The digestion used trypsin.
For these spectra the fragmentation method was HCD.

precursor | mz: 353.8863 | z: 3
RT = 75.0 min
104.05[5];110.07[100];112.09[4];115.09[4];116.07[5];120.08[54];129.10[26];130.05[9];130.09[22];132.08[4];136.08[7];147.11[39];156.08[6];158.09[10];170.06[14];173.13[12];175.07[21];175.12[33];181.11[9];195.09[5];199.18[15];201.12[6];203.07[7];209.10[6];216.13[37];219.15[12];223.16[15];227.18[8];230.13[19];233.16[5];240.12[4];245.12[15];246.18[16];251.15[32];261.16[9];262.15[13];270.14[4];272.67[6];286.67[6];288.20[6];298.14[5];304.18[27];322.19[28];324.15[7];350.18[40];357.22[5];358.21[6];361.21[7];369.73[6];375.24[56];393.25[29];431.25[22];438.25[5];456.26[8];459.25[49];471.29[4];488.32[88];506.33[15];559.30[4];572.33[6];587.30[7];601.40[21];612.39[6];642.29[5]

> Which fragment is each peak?
175.12: y1 +R | 262.15: y2 +S | 375.24: y3 +L | 488.32: y4 +L | 601.40: y5 +I | 369.73: y6 2+ +H | 251.15: b2 +HL | 322.19: b3 +A | 459.25: b4 +H | 230.13: b4 2+ | 572.33: b5 +I | 286.67: b5 2+ | 158.09: y1-NH3 | 245.12: y2-NH3 | 357.22: y3-H2O | 358.21: y3-NH3 | 471.29: y4-NH3 | 304.18: b3-H2O | 223.16: a2 | 431.25: a4 | 173.13: internal LS-CO | 181.11: internal AH-CO | 199.18: internal IL-CO | 201.12: internal LS | 209.10: internal AH | 227.18: internal IL | 110.07: H immonium | 112.09: R-NH3 immonium

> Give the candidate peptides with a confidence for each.
- HLAHILLSR (prob. 99%)

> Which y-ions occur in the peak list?
y1, y2, y3, y4, y5 and y6.

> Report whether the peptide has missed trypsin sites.
Zero missed sites.

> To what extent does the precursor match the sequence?
Calculated m/z 353.8856 implies an error of +2.0 ppm.